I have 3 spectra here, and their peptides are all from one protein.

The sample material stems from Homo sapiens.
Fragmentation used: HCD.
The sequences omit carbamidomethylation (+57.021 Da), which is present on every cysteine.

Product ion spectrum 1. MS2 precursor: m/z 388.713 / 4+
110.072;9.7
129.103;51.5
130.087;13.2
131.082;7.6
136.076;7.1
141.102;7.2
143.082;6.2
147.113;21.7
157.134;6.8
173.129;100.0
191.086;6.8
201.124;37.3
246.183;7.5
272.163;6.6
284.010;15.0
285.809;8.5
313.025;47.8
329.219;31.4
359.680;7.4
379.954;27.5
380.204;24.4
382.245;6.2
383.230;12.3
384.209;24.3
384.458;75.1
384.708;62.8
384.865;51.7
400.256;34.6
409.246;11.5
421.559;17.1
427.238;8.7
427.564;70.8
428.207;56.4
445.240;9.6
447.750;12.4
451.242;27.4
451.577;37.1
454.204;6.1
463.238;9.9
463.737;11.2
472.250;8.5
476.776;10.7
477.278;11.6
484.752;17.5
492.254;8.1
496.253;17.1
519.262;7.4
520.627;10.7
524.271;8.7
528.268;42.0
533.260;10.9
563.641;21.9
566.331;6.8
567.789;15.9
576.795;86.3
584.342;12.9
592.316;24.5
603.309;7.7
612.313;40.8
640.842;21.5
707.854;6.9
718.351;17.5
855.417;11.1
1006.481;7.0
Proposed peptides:
* KSLAPSIHGHDYVK, 99%
Peak identities: imm H 110.072, y1-H2O 129.103, y1-NH3 130.087, imm Y 136.076, y1 147.113, int(SL-CO) 173.129, int(SL) 201.124, y2 246.183, int(SLA) 272.163, y7+++ 285.809, b3 329.219, y6++ 359.680, b4-H2O 382.245, b4-NH3 383.230, p-H2O++++ 384.209, p-NH3++++ 384.458, p-NH3++++ iso1 384.708, y10+++ 384.865, b4 400.256, y3 409.246, y7++ 428.207, y8++ 484.752, int(PSIHG) 492.254, y9-H2O++ 519.262, y4 524.271, y9++ 528.268, b6-H2O 566.331, y10-H2O++ 567.789, y10++ 576.795, b6 584.342, y11-H2O++ 603.309, y11++ 612.313, y6 718.351, y7 855.417

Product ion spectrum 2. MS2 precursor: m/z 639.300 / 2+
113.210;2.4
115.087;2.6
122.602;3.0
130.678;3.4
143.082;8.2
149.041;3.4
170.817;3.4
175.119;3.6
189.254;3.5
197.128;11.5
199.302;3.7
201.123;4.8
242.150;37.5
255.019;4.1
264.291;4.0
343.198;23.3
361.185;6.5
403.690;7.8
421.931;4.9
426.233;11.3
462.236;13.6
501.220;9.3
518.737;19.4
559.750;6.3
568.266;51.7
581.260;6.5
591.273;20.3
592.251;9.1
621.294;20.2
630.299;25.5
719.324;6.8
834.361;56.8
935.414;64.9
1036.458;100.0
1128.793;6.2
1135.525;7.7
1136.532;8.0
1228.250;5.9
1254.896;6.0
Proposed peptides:
* AAVTTDQETGER, 90%
Peak identities: a2 115.087, b2 143.082, y1 175.119, int(VT) 201.123, b3 242.150, b4 343.198, y3 361.185, b5-H2O 426.233, y4 462.236, y9++ 518.737, y10-NH3++ 559.750, y10++ 568.266, y5 591.273, p-H2O++ 630.299, y6 719.324, y7 834.361, y8 935.414, y9 1036.458, y10 1135.525, y10 iso1 1136.532

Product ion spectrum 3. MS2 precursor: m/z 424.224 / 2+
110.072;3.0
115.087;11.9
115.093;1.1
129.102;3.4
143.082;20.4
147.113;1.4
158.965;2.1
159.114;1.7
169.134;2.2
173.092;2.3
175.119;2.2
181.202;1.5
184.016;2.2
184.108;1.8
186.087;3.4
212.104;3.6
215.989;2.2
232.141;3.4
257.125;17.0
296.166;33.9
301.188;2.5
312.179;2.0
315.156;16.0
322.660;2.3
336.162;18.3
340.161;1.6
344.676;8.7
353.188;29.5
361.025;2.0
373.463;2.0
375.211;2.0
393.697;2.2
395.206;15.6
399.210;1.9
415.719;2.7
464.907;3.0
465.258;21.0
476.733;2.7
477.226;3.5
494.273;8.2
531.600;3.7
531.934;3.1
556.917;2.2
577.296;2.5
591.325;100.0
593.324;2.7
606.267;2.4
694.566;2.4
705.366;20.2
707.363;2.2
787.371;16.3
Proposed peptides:
* AANPVYGR, 99%
Peak identities: a2 115.087, b2 143.082, y1 175.119, int(NP-CO) 184.108, int(AN) 186.087, int(NP) 212.104, y2 232.141, b3 257.125, y5++ 296.166, y6-NH3++ 344.676, y6++ 353.188, y3 395.206, y4 494.273, y5 591.325, y6 705.366

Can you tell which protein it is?
DNA replication licensing factor MCM3 (MCM3, P25205).

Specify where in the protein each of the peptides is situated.
KSLAPSIHGHDYVK (301-314), AAVTTDQETGER (380-391), AANPVYGR (451-458).

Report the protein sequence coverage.
They account for 34 of the protein's 808 residues (4%).